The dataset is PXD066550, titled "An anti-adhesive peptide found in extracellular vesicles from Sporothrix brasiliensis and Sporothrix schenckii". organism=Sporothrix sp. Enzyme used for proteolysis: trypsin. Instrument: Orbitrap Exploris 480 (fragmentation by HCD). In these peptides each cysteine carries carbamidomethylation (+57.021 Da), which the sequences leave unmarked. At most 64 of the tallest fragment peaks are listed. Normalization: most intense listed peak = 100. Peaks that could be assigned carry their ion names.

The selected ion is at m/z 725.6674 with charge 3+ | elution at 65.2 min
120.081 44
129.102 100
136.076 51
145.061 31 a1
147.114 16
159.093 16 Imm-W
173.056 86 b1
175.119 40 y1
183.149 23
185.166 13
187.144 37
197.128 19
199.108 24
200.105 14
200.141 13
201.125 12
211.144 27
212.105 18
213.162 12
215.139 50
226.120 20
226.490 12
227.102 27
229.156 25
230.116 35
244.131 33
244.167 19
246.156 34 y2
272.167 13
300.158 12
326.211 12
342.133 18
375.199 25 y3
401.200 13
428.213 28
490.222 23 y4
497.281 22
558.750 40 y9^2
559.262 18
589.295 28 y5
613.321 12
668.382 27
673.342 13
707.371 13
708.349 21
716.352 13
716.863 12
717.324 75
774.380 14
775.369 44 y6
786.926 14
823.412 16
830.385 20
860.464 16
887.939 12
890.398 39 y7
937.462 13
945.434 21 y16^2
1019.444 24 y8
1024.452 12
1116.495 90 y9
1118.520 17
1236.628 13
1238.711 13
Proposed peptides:
1. [+43.0058]-EIDDAKDTKPEDWVDEAR, fairly high
Mods: carbamylation on the N-terminus
Formula: C91H139N25O37
Intensity explained: 32%
Backbone bonds with an ion: 11 of 17
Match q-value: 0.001